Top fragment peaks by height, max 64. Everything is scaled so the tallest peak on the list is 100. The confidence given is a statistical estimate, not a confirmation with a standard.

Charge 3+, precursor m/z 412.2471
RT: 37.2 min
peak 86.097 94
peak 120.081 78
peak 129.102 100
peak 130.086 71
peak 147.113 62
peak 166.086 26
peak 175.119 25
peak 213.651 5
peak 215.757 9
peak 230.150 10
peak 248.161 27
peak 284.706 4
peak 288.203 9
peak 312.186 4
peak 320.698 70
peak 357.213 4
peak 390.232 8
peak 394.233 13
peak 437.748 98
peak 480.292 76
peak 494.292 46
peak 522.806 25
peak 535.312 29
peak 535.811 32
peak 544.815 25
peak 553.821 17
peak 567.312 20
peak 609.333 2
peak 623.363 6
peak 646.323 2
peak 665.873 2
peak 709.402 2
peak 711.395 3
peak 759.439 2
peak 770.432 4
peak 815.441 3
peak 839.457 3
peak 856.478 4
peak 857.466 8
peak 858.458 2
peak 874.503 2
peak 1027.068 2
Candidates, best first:
- RIRVDFSITK (prob. 99%)
Modifications: none | Formula: C55H95N17O15 | Error: +0.1 ppm | Matched intensity: 73% | Bond coverage: 6 of 9 | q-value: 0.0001 | Source protein: Transformer-2 protein homolog beta (Tra2b, P62996)
Identified fragments:
147.113: y1
248.161: y2
213.651: b3²⁺
320.698: b5²⁺
394.233: b6²⁺
437.748: b7²⁺
494.292: b8²⁺
544.815: b9²⁺
129.102: y1-H2O
130.086: y1-NH3
230.150: y2-H2O
623.363: b5-NH3
312.186: b5-NH3²⁺
770.432: b6-NH3
856.478: b7-H2O
857.466: b7-NH3
535.811: b9-H2O²⁺
86.097: imm L/I
120.081: imm F

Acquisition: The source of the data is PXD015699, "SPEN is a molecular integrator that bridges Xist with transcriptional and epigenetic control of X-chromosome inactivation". Material from Mus musculus was analysed. Sample details: material: nuclear extract; extract: GFP-trap immunoprecipitate. Digest: trypsin. Acquisition: HCD on Q Exactive HF-X.